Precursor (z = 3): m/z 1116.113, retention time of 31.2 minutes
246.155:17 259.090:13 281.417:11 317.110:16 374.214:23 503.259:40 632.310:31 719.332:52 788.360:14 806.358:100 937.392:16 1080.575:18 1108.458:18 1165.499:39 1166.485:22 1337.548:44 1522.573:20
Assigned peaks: {"806.36": "y7+", "719.33": "y6+", "503.26": "y4+", "1165.50": "y11+", "632.31": "y5+", "374.21": "y3+", "1108.46": "y10+", "246.16": "y2+", "937.39": "y8+", "317.11": "SND internal", "788.36": "y7-H2O+", "259.09": "EE internal"}
Top candidate: NASNDQSGEGM(+15.99)LGAGTGM(+15.99)DANGNGGNMSSEEQAR
Estimated confidence: very likely, 90%
Also possible: none found
Modifications: oxidation on M11 and oxidation on M18
Formula: C124H200N44O59S3
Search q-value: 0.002
Protein: Peptidoglycan-associated lipoprotein (pal, W9BFA7)
Position in protein: 35-68
Taxon: Klebsiella pneumoniae
Stretches of unproven order: N1-N23, G25-N26, A33-R34

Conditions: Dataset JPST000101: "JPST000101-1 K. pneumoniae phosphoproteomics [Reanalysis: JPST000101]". Origin (species): Klebsiella pneumoniae. Enzyme: trypsin. Tandem mass spectra were obtained on TripleTOF 5600.